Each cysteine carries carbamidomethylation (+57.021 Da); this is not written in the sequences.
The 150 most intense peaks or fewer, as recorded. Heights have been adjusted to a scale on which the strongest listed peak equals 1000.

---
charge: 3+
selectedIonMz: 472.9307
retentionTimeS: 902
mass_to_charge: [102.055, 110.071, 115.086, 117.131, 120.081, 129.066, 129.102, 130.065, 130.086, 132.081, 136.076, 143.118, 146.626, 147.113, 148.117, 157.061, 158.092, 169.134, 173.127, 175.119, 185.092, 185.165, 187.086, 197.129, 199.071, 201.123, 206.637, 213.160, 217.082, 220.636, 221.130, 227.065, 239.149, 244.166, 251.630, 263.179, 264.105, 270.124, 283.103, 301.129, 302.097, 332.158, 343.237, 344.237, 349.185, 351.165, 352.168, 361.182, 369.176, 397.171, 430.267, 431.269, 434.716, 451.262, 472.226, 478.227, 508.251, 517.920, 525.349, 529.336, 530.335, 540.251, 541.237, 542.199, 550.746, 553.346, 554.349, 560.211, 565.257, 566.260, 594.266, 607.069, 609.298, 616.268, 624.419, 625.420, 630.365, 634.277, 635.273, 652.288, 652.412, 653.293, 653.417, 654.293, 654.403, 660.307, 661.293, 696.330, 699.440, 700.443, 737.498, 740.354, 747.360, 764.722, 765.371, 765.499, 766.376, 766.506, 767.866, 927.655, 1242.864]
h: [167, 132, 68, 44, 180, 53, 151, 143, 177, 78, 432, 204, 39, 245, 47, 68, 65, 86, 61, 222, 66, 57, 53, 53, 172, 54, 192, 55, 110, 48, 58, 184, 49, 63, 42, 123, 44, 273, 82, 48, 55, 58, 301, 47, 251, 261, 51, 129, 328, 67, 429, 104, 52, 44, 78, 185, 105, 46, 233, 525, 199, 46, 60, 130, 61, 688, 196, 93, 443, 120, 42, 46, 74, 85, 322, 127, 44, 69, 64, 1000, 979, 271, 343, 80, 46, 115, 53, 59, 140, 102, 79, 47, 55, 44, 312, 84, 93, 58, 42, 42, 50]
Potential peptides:
#1 VRSPIVISSESSR | very high
Chemical formula: C59H105N19O21; Precursor mass error: -2.1 ppm; Intensity explained: 46%; Measured neutral mass: 1415.770 Da; Stretches of unproven order: V1-P4
Annotated peaks:
102.055: Imm-E
120.081: b2-NH3 2+
158.092: y1-NH3
175.119: y1
220.636: b4 2+
239.149: b2-NH3
332.158: y3-NH3
349.185: y3
478.227: y4
525.349: a5
553.346: b5
554.349: b5 isotope
565.257: y5
566.260: y5 isotope
624.419: a6
625.420: a6 isotope
634.277: y6-H2O
652.288: y6
652.412: b6
653.293: y6 isotope
653.417: b6 isotope
654.293: y6 2nd isotope
737.498: a7
747.360: y7-H2O
765.371: y7
765.499: b7
766.376: y7 isotope
766.506: b7 isotope

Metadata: Sample details: organism: Arabidopsis thaliana; strain: Columbia; material: native 2D gel piece of submerged culture medium; genotype: wild type; medium: B5 liquid medium with 1% sucrose; extract: in-gel Lys-C/trypsin digest. Peptides were produced with trypsin as the protease. Setup: Q Exactive, HCD.